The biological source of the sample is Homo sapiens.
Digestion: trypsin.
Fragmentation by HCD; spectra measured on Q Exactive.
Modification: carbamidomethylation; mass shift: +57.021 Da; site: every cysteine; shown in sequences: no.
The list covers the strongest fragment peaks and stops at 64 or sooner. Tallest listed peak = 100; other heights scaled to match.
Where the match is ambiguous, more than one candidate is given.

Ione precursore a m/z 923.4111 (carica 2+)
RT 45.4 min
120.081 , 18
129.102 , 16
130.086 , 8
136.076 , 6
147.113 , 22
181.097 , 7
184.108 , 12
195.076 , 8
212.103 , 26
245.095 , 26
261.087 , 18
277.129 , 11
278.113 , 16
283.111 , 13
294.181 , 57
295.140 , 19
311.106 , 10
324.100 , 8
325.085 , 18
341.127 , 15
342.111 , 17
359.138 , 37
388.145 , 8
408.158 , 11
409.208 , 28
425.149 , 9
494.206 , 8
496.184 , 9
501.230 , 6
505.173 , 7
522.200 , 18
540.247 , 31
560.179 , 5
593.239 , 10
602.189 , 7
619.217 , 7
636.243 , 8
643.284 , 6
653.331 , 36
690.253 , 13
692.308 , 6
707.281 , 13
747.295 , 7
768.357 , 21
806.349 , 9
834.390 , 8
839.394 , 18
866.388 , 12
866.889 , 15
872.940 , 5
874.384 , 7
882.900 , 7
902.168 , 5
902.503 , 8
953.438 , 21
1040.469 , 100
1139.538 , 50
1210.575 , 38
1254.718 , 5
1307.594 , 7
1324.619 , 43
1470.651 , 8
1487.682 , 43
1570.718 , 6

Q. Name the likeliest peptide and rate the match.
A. NPM[+15.9949]YNAVSNADLMDFK, confident

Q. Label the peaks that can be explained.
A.
m/z 147.113: y1
m/z 294.181: y2
m/z 409.208: y3
m/z 540.247: y4
m/z 653.331: y5
m/z 768.357: y6
m/z 839.394: y7
m/z 953.438: y8
m/z 1040.469: y9
m/z 1139.538: y10
m/z 1210.575: y11
m/z 1324.619: y12
m/z 1487.682: y13
m/z 866.388: y15++
m/z 212.103: b2
m/z 359.138: b3
m/z 522.200: b4
m/z 636.243: b5
m/z 707.281: b6
m/z 806.349: b7
m/z 129.102: y1-H2O
m/z 130.086: y1-NH3
m/z 1307.594: y12-NH3
m/z 1470.651: y13-NH3
m/z 1570.718: y14-CH4SO
m/z 834.390: y15-CH4SO++
m/z 195.076: b2-NH3
m/z 295.140: b3-CH4SO
m/z 341.127: b3-H2O
m/z 342.111: b3-NH3
m/z 505.173: b4-NH3
m/z 619.217: b5-NH3
m/z 643.284: b6-CH4SO
m/z 690.253: b6-NH3
m/z 184.108: a2
m/z 494.206: a4
m/z 245.095: int(PM[+15.9949])
m/z 278.113: int(YN)
m/z 283.111: int(M[+15.9949]Y-CO)
m/z 311.106: int(M[+15.9949]Y)
m/z 388.145: int(SNAD)
m/z 408.158: int(PM[+15.9949]Y)
m/z 425.149: int(M[+15.9949]YN)
m/z 496.184: int(M[+15.9949]YNA)
m/z 593.239: int(PM[+15.9949]YNA)
m/z 692.308: int(PM[+15.9949]YNAV)
m/z 120.081: F immonium
m/z 136.076: Y immonium
m/z 866.889: y15++ isotope

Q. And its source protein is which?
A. Natriuretic peptides A (NPPA, P01160), residues 26 to 41.

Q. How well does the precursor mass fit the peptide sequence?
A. Calc. m/z 923.4109, error +0.2 ppm.

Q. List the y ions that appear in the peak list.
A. y1, y2, y3, y4, y5, y6, y7, y8, y9, y10, y11, y12, y13 and y15.